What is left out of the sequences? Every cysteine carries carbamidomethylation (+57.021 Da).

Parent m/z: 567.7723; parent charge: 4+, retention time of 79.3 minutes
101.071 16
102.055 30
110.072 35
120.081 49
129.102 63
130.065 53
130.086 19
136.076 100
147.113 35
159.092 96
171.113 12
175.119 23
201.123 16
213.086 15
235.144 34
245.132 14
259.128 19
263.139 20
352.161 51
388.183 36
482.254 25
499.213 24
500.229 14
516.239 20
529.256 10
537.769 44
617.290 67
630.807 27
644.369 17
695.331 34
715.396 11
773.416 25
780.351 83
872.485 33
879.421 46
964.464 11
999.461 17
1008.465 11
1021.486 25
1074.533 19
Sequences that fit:
1. KRPDFASSGQWEVYTQSN[Ammonia-loss]GK (prob. 35%)
2. something else (prob. 65%)
Neutral mass: 2267.060 Da
What each peak is:
101.07,immonium Q
102.06,immonium E
120.08,immonium F
129.10,y1-H2O
130.09,y1-NH3
136.08,immonium Y
147.11,y1
159.09,immonium W
213.09,int. PD
235.14,int. VY-CO
263.14,int. VY
388.18,y4
499.21,y5-NH3
516.24,y5
529.26,b10-NH3^2
537.77,b10^2
617.29,y6
630.81,b11^2
695.33,b12^2
780.35,y7
879.42,y8
1008.47,y9
1074.53,b10

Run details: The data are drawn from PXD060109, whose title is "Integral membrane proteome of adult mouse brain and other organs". The biological source of the sample is Mus musculus. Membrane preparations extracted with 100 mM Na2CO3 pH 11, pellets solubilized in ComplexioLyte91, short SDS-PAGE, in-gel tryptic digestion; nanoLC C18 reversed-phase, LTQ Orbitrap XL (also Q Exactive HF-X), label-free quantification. Sample conditions: genotype: wild type; material: lung; extract: integral membrane fraction (carbonate-extracted); time: adult. Protease used: trypsin.